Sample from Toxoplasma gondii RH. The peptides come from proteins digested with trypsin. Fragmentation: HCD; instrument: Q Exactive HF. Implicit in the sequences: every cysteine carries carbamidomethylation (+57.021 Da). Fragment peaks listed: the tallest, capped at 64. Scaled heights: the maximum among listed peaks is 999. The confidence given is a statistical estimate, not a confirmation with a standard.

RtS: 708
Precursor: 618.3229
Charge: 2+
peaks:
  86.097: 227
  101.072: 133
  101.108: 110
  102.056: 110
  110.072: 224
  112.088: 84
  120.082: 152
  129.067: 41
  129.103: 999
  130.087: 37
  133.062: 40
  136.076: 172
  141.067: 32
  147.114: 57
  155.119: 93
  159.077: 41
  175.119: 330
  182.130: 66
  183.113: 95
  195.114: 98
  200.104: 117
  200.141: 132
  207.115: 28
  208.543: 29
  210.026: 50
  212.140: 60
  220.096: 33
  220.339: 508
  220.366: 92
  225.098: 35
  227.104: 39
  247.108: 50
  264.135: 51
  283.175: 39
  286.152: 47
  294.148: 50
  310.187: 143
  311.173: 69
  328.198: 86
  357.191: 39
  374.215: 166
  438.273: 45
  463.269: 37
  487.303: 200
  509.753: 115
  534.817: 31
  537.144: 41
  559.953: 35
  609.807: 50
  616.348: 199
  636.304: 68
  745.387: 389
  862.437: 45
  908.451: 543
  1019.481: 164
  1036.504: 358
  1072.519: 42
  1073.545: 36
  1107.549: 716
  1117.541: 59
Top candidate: KAQYEEIAQR, firm, 99%
Mods: none; Calculated monoisotopic mass: 1234.6306 Da; Precursor mass error: +0.5 ppm; Intensity explained: 60%; Cleavages seen: 8 of 9; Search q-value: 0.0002; Neutral mass: 1234.631 Da; Residues whose order the peaks leave open: A8-Q9
Fragment ions: {"y1": 175.12, "y3": 374.22, "y4": 487.30, "y5": 616.35, "y6": 745.39, "y7": 908.45, "y8": 1036.50, "y9": 1107.55, "b2": 200.14, "b3": 328.20, "b7": 862.44, "y2-NH3": 286.15, "y3-NH3": 357.19, "y8-NH3": 1019.48, "y8-H2O++": 509.75, "b2-H2O": 182.13, "b2-NH3": 183.11, "b3-H2O": 310.19, "b3-NH3": 311.17, "a1": 101.11, "parent-NH3++": 609.81, "AQ internal": 200.10, "Imm-L/I": 86.10, "Imm-Q": 101.07, "Imm-E": 102.06, "Imm-R-NH3": 112.09, "Imm-Y": 136.08}